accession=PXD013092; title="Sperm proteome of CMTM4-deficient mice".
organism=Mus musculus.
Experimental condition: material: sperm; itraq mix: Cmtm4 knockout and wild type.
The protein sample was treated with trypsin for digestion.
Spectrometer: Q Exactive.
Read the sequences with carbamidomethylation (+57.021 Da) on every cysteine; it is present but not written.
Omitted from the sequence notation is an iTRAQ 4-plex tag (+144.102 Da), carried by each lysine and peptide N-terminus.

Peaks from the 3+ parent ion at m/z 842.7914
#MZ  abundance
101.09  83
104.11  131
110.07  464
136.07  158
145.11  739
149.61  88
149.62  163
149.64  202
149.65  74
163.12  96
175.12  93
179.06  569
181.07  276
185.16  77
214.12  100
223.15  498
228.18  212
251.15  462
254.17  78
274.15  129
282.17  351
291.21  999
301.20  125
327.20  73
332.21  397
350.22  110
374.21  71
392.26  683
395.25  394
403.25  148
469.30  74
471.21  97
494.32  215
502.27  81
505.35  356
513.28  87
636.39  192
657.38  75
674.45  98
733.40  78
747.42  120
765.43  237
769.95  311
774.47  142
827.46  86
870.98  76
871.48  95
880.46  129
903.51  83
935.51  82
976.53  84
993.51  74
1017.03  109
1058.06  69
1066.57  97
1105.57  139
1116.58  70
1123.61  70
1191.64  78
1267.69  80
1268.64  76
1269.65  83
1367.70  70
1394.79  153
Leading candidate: HLVYESDKNKDEMLTK
Match confidence: 99%
Chemical formula: C100[13C]12H184N26[15N]4O33S
Theoretical neutral mass: 2525.3647 Da
Precursor mass error: -4.9 ppm
Share of listed intensity explained: 53%
Backbone bonds with an ion: 13 of 15
Source protein: Reticulocalbin-1 (Rcn1, Q05186)
Location: 281-296
Neutral mass: 2525.352 Da
Labelled peaks: 291.21 y_1 | 145.11 whole tag | 392.26 y_2 | 110.07 imm. H | 395.25 b_2 | 505.35 y_3 | 282.17 b_1 | 769.95 y_9^2 | 765.43 y_5 | 494.32 b_3 | 636.39 y_4 | 136.07 imm. Y | 774.47 int DKNK | 880.46 y_6 | 747.42 y_5-H2O | 1017.03 y_13^2 | 1066.57 y_14^2 | 871.48 y_11^2 M+1 | 827.46 y_10^2 | 935.51 y_12^2 | 502.27 int DKN | 254.17 a_1 | 870.98 y_11^2 | 657.38 b_4 | 374.21 y_5-H2O^2 | 1058.06 y_14-NH3^2